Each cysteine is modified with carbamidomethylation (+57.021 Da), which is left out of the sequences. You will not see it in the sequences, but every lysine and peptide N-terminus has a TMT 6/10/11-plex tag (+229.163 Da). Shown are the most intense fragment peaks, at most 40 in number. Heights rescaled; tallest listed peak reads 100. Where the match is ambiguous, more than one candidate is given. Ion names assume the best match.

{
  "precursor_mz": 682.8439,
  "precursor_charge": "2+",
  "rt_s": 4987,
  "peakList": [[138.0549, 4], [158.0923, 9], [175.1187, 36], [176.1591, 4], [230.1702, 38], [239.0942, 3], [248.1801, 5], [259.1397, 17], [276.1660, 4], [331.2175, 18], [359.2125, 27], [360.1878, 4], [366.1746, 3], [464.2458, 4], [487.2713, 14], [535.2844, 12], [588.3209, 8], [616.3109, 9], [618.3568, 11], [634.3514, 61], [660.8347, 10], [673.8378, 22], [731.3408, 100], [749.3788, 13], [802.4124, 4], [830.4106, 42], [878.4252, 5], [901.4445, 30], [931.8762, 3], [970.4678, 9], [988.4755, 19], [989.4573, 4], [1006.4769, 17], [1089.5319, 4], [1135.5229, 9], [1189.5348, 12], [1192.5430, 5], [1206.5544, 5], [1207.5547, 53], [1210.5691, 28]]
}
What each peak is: {"175.12": "y1 +R", "276.17": "y2 +T", "464.25": "y4 +ST", "535.28": "y5 +A", "634.35": "y6 +V", "749.38": "y7 +D", "878.43": "y8 +E", "1006.48": "y9 +Q", "359.21": "b1 +E", "487.27": "b2 +Q", "616.31": "b3 +E", "731.34": "b4 +D", "830.41": "b5 +V", "901.44": "b6 +A", "988.48": "b7 +S", "1089.53": "b8 +T", "158.09": "y1-17", "259.14": "y2-17", "360.19": "y3-17", "989.46": "y9-17", "970.47": "b7-18", "331.22": "a1", "588.32": "a3", "802.41": "a5", "673.84": "parent-18^2", "230.17": "cleaved tag"}
Match: EQEDVASTTR - firm
Mods: only the fixed ones; Elemental formula: C52[13C]4H94N15[15N]O23; Precursor error: -3.6 ppm; Intensity explained: 77%; Bond coverage: 9 of 9; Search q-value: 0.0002; Protein: E3 UFM1-protein ligase 1 (UFL1, O94874); Protein positions: 760-769; Organism: Homo sapiens; Precursor neutral mass: 1363.673 Da; Order not shown by the fragments: none

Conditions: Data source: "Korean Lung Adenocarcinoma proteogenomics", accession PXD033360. Origin (species): Homo sapiens. Conditions of this sample: material: lung tissue; clinical group: never-smoker lung adenocarcinoma without EGFR or ALK alteration; extract: tryptic peptides, high-pH reversed-phase fraction, global proteome; fraction: 17. Protein digestion was performed with trypsin. Fragmentation was carried out by HCD, with Q Exactive as the instrument.